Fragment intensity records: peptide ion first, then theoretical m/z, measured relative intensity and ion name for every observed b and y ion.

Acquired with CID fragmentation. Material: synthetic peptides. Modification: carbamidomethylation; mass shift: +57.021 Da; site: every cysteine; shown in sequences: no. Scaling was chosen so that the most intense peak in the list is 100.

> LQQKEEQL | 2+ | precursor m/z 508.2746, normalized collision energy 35
242.150   47 b2
260.160   6 y2
370.208   11 b3
378.698   3 b6²⁺
387.703   8 y6²⁺
389.203   3 y3
442.727   100 b7²⁺
451.733   22 y7²⁺
498.303   3 b4
627.346   6 b5
646.341   13 y5
756.389   25 b6
774.399   69 y6
884.447   9 b7
902.458   2 y7

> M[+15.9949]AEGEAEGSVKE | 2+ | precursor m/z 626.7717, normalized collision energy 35
219.080   22 b2
276.155   28 y2
324.664   2 y6²⁺
348.122   34 b3
360.182   2 y7²⁺
375.224   14 y3
405.144   7 b4
424.703   5 y8²⁺
453.214   2 y9²⁺
462.256   12 y4
517.735   6 y10²⁺
519.277   48 y5
534.186   42 b5
553.254   47 y11²⁺
605.224   28 b6
648.320   26 y6
719.357   49 y7
734.266   25 b7
791.288   10 b8
848.400   15 y8
878.320   12 b9
905.421   100 y9
977.388   56 b10
1034.464   48 y10
1105.483   13 b11

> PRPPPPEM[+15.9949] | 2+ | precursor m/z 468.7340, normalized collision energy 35
166.053   18 y1
224.637   2 b4²⁺
254.161   98 b2
273.163   5 b5²⁺
295.096   2 y2
321.690   5 b6²⁺
351.214   3 b3
386.211   12 b7²⁺
392.149   10 y3
420.208   5 y7²⁺
448.267   28 b4
489.201   13 y4
545.319   10 b5
586.254   5 y5
642.372   3 b6
683.307   100 y6
771.415   31 b7
839.408   2 y7

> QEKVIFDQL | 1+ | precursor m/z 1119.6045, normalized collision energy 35
386.203   3 b3
485.272   25 b4
522.256   6 y4
598.356   60 b5
635.340   31 y5
734.408   12 y6
745.424   34 b6
860.451   100 b7
862.503   74 y7
988.510   72 b8
991.546   6 y8

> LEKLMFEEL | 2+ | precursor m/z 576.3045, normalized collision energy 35
243.134   69 b2
261.145   19 y2
371.229   16 b3
390.187   16 y3
446.236   6 b7²⁺
484.313   28 b4
510.757   82 b8²⁺
519.762   14 y8²⁺
537.255   79 y4
615.353   100 b5
668.296   22 y5
762.422   53 b6
781.380   30 y6
891.464   67 b7
909.475   78 y7
1020.507   47 b8
1038.518   10 y8

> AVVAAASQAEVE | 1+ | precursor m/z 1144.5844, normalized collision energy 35
412.255   1 b5
483.293   5 b6
570.325   4 b7
575.267   1 y5
662.299   3 y6
698.383   10 b8
733.336   1 y7
769.420   23 b9
804.373   1 y8
875.411   1 y9
898.463   55 b10
997.531   100 b11

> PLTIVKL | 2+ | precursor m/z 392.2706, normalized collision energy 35
132.102   6 y1
211.144   31 b2
260.197   10 y2
312.192   10 b3
326.723   7 b6²⁺
359.265   8 y3
425.276   10 b4
472.349   10 y4
524.344   21 b5
573.397   100 y5
652.439   11 b6
686.481   11 y6

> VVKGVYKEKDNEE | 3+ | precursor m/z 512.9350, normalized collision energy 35
199.144   5 b2
384.261   1 b4
391.146   3 y3
446.206   3 y7²⁺
452.269   10 b8²⁺
483.329   3 b5
527.738   2 y8²⁺
573.830   8 b10²⁺
577.272   2 y9²⁺
605.783   20 y10²⁺
630.851   4 b11²⁺
634.268   3 y5
646.392   6 b6
669.830   100 y11²⁺
695.372   29 b12²⁺
719.365   21 y12²⁺
763.310   7 y6
774.487   1 b7

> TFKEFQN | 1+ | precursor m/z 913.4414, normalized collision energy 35
377.218   3 b3
408.188   1 y3
506.261   39 b4
537.230   5 y4
653.329   45 b5
665.325   36 y5
781.388   100 b6
812.394   5 y6

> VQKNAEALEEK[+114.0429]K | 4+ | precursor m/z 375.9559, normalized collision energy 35
130.422   5 y2³⁺
147.113   7 y1
173.436   2 y3³⁺
195.129   8 y2²⁺
228.134   27 b2
259.650   4 y3²⁺
271.158   3 b5²⁺
277.824   3 y6³⁺
324.172   5 y4²⁺
344.517   7 y8³⁺
356.229   6 b3
371.198   1 b7²⁺
380.714   13 y5²⁺
382.531   2 y9³⁺
389.251   24 y2
416.232   30 y6²⁺
425.230   100 y10³⁺
427.740   25 b8²⁺
452.237   38 b11³⁺
467.916   61 y11³⁺
470.272   24 b4
480.753   1 y7²⁺
492.261   20 b9²⁺
516.272   5 y8²⁺
518.293   31 y3
541.309   3 b5
556.783   11 b10²⁺
573.293   4 y9²⁺
637.341   1 y10²⁺
647.336   38 y4
670.352   6 b6
741.389   8 b7
760.420   3 y5
831.457   1 y6
854.473   2 b8

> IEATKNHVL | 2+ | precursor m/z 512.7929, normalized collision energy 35
231.170   4 y2
243.134   29 b2
314.171   6 b3
368.229   2 y3
391.730   23 y7²⁺
397.711   20 b7²⁺
415.219   3 b4
447.246   100 b8²⁺
456.251   22 y8²⁺
482.272   5 y4
610.367   4 y5
657.357   1 b6
711.415   9 y6
782.452   35 y7
794.416   19 b7
911.495   3 y8

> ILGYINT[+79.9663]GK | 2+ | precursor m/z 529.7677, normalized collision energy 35
227.175   26 b2
284.197   3 b3
416.684   3 y7²⁺
447.260   7 b4
473.226   5 y8²⁺
499.191   7 y4
560.344   3 b5
612.275   15 y5
775.339   4 y6
832.360   100 y7
945.444   4 y8